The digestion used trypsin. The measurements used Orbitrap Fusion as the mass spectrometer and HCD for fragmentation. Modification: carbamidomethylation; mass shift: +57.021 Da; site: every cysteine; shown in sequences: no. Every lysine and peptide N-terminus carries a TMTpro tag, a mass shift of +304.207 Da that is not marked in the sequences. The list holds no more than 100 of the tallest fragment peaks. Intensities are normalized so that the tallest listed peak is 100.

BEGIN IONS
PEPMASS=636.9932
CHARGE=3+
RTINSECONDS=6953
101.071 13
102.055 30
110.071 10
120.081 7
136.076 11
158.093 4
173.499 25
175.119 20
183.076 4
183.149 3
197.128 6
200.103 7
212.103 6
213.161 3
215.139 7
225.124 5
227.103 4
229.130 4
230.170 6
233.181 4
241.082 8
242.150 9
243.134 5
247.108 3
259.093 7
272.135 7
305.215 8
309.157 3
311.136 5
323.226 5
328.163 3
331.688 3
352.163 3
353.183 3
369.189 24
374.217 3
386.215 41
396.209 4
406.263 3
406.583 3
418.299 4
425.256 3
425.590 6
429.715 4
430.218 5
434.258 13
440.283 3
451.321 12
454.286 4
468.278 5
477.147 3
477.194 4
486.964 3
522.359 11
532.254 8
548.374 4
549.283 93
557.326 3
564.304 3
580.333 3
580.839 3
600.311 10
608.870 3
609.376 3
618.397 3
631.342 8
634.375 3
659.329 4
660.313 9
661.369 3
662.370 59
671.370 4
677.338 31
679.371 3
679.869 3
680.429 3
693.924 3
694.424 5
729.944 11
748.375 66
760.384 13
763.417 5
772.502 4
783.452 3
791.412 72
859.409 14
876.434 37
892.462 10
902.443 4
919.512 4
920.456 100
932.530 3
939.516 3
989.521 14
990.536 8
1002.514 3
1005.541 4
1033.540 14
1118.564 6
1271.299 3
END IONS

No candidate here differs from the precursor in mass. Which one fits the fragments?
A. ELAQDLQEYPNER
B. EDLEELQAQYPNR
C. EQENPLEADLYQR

B, sequence EDLEELQAQYPNR. Matching b and y ions: 2 for A, 13 for B and 3 for C.

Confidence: very strong, 99%
Explained peaks: 175.12 = y1; 386.22 = y3; 677.34 = y5; 748.38 = y6; 876.43 = y7; 989.52 = y8; 1118.56 = y9; 434.26 = b1; 549.28 = b2; 662.37 = b3; 791.41 = b4; 920.46 = b5; 1033.54 = b6; 158.09 = y1-17; 272.14 = y2-17; 369.19 = y3-17; 532.25 = y4-17; 660.31 = y5-17; 859.41 = y7-17; 902.44 = b5-18; 406.26 = a1; 634.38 = a3; 763.42 = a4; 892.46 = a5; 1005.54 = a6; 200.10 = int. QA; 212.10 = int. PN; 215.14 = int. LE-28; 225.12 = int. LE-18; 241.08 = int. EE-18; 242.15 = int. LQ; 243.13 = int. LE; 259.09 = int. EE; 328.16 = int. QAQ; 101.07 = imm Q; 102.06 = imm E; 136.08 = imm Y; 305.22 = tag ion